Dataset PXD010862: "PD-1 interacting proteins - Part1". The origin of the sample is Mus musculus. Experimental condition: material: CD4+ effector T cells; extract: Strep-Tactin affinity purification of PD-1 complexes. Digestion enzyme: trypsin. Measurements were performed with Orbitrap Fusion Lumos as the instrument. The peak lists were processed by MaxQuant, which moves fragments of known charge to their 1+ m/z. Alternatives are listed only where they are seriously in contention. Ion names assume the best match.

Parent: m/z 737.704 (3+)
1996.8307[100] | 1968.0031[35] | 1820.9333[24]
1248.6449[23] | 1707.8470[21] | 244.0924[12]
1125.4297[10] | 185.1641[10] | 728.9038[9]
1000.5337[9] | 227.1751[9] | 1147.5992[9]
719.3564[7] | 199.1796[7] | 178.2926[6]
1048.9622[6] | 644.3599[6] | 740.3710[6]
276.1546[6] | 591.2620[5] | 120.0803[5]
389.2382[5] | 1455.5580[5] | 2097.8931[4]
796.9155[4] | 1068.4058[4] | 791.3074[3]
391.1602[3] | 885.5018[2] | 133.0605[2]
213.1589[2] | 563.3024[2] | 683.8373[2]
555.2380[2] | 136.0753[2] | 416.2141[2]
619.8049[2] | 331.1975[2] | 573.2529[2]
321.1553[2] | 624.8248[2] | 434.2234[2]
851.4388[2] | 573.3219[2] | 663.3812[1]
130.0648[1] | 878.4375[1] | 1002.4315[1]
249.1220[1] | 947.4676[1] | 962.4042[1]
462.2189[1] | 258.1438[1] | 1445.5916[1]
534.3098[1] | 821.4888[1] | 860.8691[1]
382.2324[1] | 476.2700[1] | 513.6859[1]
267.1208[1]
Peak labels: 683.8373 -> y12^2, 740.3710 -> y13^2 +L, 796.9155 -> y14^2 +I, 1707.8470 -> y15 +D, 1820.9333 -> y16 +L, 1968.0031 -> y17 +F, 244.0924 -> b2 +DQ, 391.1602 -> b3 +F, 619.8049 -> b11^2, 120.0803 -> Imm-F
Match: DQFLDILQAHGHDVNSFVR
Conf.: 0.90
Lower-ranked matches: nothing close
Modifications: none
Molecular formula: C98H147N29O30
Calculated mass: 2210.0869 Da
Intensity explained: 28%
Bonds covered: 7 of 18
Protein match: Condensin complex subunit 1 (Ncapd2, Q8K2Z4)
Protein's organism: Mus musculus
Order taken from the database: D1-Q2, Q8-G11, H12-R19